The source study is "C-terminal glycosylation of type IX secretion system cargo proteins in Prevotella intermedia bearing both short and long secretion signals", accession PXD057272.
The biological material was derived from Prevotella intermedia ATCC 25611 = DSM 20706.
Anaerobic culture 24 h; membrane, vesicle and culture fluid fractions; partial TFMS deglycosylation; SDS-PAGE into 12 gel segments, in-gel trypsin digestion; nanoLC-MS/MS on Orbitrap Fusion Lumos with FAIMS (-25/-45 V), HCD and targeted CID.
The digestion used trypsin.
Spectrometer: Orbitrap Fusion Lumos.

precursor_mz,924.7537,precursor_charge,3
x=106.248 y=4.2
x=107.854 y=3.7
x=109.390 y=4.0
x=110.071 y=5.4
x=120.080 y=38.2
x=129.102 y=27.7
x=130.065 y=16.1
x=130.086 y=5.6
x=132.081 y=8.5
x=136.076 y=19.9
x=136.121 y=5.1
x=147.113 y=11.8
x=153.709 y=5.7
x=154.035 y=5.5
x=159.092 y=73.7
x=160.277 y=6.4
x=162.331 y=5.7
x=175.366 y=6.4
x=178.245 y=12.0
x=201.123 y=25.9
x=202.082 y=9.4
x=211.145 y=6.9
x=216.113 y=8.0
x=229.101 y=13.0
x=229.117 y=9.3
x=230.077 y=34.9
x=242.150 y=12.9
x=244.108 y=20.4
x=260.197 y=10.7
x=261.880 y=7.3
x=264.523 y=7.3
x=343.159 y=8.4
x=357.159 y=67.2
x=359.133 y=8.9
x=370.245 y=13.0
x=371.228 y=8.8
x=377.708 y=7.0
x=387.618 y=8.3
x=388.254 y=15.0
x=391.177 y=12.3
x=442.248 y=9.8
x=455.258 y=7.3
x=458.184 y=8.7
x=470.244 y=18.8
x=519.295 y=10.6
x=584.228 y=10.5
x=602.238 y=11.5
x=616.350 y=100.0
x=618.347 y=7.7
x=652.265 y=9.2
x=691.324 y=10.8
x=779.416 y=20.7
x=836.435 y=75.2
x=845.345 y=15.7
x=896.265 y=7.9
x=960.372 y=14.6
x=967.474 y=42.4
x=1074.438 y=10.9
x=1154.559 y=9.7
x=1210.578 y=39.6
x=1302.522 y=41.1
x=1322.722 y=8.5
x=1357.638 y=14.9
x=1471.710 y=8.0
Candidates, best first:
1) NDDKEGWDNIDIFGWMGYPMQIK	99%
PTMs: none
Elemental formula: C125H178N30O38S2
Theoretical neutral mass: 2771.2360 Da
Mass error: +1.2 ppm
Share of listed intensity explained: 80%
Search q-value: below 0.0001
Neutral mass: 2771.239 Da
Explained peaks: 147.113: y1, 260.197: y2, 388.254: y3, 519.295: y4, 616.350: y5, 779.416: y6, 836.435: y7, 967.474: y8, 1210.578: y10, 1357.638: y11, 230.077: b2, 602.238: b5, 845.345: b7, 960.372: b8, 1302.522: b11, 129.102: y1-H2O, 130.086: y1-NH3, 370.245: y3-H2O, 371.228: y3-NH3, 584.228: b5-H2O, 202.082: a2, 201.123: ID-CO internal, 216.113: GW-CO internal, 229.101: PM internal, 229.117: ID internal, 242.150: QI internal, 244.108: GW internal, 343.159: DNI internal, 357.159: PMQ internal, 359.133: GWD internal, 391.177: FGW internal, 470.244: PMQI internal, 120.080: F immonium, 136.076: Y immonium, 159.092: W immonium